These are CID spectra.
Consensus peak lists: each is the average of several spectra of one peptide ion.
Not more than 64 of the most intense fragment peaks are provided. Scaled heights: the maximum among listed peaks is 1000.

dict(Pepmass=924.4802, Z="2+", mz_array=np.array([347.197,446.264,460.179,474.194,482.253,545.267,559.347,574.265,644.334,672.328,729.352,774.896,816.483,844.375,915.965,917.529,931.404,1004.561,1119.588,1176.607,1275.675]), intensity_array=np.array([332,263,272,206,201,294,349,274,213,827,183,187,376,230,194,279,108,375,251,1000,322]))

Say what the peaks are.
y3 347.197
y4 446.264
y5 559.347
y8 816.483
y9 917.529
y10 1004.561
y11 1119.588
y12 1176.607
y13 1275.675
y15^2 774.896
b4 460.179
b6 672.328
b7 729.352
b8 844.375
b9 931.404
a6 644.334
precursor-17^2 915.965
int(AEC[+57.0215]L) 474.194

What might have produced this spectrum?
VAEC[+57.0215]LVGDSTGTVLVTAR
Posterior probability: 99%
Close rivals: none close

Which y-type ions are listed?
y3, y4, y5, y8, y9, y10, y11, y12, y13 and y15.

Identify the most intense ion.
m/z 1176.607 is identified as y12, representing the last 12 residues (GDSTGTVLVTAR), charge 1+.